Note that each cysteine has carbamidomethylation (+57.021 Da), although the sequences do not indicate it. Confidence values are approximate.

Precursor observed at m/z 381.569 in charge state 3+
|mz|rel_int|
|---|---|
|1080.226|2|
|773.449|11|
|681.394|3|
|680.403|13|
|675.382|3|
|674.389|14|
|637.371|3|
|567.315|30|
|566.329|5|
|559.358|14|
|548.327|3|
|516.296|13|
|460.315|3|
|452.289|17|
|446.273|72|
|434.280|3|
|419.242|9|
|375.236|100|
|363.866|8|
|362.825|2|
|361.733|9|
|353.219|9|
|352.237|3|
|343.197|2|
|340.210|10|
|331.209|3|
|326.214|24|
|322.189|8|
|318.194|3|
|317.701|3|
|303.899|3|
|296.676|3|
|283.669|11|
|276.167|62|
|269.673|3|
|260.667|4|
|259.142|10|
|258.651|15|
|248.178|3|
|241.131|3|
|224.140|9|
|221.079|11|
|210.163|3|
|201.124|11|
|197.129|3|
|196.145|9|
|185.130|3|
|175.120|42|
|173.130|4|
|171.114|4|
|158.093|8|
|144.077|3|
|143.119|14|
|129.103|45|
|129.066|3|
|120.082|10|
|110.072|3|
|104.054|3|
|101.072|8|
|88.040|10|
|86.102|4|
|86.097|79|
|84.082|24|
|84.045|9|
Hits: {"QLKVDLAVTR": "99%"}
Mods: none
Formula: C50H91N15O15
Calculated monoisotopic mass: 1141.6819 Da
Matched intensity: 72%
Backbone bonds with an ion: 7 of 9
Residues whose order the peaks leave open: Q1-K3
Ions assigned: 84.045 -> immonium Q-NH3 | 84.082 -> immonium K-NH3 | 86.097 -> immonium L/I | 88.040 -> immonium D | 101.072 -> a1 | 143.119 -> internal AV-CO | 158.093 -> y1-NH3 | 171.114 -> internal AV | 173.130 -> internal VT-CO | 175.120 -> y1 | 185.130 -> internal LA | 201.124 -> internal VT | 224.140 -> b2-H2O | 259.142 -> y2-NH3 | 276.167 -> y2 | 283.669 -> b5-H2O^2 | 340.210 -> b6-H2O^2 | 343.197 -> internal KVD | 352.237 -> b3-H2O | 353.219 -> b3-NH3 | 375.236 -> y3 | 446.273 -> y4 | 452.289 -> b4-NH3 | 559.358 -> y5 | 566.329 -> b5-H2O | 567.315 -> b5-NH3 | 674.389 -> y6 | 680.403 -> b6-NH3 | 773.449 -> y7

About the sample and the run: Sample species: Homo sapiens. Sample details: treatment: SP1 motif DNA; method: label-free; reduction/alkylation: TCEP and MMTS. Proteins were subjected to digestion with trypsin. Note that fragmentation was by HCD.